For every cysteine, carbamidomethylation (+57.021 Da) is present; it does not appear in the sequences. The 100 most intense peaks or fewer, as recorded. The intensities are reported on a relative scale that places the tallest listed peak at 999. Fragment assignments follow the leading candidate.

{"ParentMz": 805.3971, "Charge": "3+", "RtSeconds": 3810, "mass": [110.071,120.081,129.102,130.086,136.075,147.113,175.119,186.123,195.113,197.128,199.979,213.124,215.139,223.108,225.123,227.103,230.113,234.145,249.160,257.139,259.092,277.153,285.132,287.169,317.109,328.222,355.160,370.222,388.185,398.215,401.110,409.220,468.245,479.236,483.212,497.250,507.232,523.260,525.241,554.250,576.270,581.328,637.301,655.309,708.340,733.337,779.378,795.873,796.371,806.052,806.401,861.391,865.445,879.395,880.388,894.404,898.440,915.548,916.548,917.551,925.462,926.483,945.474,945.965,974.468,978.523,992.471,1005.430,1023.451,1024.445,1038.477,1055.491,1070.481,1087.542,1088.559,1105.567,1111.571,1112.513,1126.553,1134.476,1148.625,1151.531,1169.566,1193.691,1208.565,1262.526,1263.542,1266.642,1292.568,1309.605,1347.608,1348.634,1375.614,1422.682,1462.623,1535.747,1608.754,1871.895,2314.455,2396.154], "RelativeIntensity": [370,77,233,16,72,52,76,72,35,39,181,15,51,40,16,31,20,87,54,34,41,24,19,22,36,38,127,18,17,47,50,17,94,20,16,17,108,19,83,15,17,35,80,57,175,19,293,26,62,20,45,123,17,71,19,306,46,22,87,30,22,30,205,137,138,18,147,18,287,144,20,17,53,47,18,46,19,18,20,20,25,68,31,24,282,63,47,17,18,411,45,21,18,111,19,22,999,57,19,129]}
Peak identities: 1309.605 (y12); 110.071 (immonium H); 894.404 (y8); 779.378 (y7); 1023.451 (y9); 1208.565 (y11); 945.474 (y17 2+); 708.340 (y6); 992.471 (b8); 974.468 (b8-H2O); 355.160 (internal PEQ); 861.391 (b7-H2O); 1422.682 (y13); 507.232 (b4-H2O); 468.245 (internal PEQL); 525.241 (b4); 637.301 (y5); 175.119 (y1); 186.123 (internal GK); 136.075 (immonium Y); 879.395 (b7); 1151.531 (y10); 1871.895 (y17-H2O); 655.309 (y12 2+); 249.160 (internal LY-CO); 215.139 (internal IT); 1087.542 (b9-H2O); 1105.567 (b9); 197.128 (a2); 328.222 (internal LIT); 581.328 (internal PEQLI); 227.103 (internal PE); 277.153 (internal LY); 287.169 (internal TGK); 523.260 (y4); 733.337 (b6-H2O); 1292.568 (y12-NH3); 1005.430 (y9-H2O); 409.220 (y3); 388.185 (b3); 497.250 (a4); 576.270 (y10 2+); 225.123 (b2)
Ranked matches:
* (-17.03)-QLYHPEQLITGKEDAANNYAR | confident, 99%
Mods: cyclisation to pyroglutamate on the N-terminus
Formula: C106H160N30O35
Monoisotopic mass: 2413.1662 Da
Error: +1.3 ppm
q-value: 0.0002
From protein: Tubulin alpha chain (552766, A0A7M7GVG7)
Neutral mass: 2413.169 Da

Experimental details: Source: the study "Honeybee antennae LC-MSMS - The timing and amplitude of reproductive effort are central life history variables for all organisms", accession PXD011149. Sample origin: Apis mellifera. The proteins underwent trypsin digestion. Which instrument? Q Exactive.